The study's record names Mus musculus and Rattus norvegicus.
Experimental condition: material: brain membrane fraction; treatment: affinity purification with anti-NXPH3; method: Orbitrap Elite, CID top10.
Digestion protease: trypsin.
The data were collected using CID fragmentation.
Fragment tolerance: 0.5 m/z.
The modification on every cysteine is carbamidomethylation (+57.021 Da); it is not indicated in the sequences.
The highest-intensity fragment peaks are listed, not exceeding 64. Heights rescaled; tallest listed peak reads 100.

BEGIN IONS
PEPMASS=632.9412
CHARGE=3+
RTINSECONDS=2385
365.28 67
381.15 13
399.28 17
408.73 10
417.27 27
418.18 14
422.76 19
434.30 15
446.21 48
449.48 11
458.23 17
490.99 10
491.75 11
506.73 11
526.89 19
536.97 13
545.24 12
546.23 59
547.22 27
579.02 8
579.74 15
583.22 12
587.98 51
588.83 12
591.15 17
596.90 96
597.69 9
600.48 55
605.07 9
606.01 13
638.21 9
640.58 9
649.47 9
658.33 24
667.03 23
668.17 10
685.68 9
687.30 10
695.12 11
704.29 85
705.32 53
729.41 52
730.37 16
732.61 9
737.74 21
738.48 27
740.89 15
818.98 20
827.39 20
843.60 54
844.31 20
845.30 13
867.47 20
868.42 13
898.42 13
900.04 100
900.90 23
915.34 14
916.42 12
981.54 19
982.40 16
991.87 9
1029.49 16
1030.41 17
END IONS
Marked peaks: 704.29: y6+; 546.23: y4+; 547.22: y4+ isotope; 417.27: y3+; 658.33: b6+; 867.47: y7+; 844.31: b7+; 1030.41: b9+; 458.23: b8++; 740.89: b13++; 915.34: b8+; 868.42: y7+ isotope; 845.30: b7+ isotope; 491.75: y8++; 687.30: y6-NH3+
Best hit: QASEQNWAN(deam)YSAEQNR [45%] or QASEQNWANYSAEQN(deam)R [30%] or Q(deam)ASEQNWANYSAEQNR [10%] or QASEQNWANYSAEQ(deam)NR [10%]
Localization is not certain.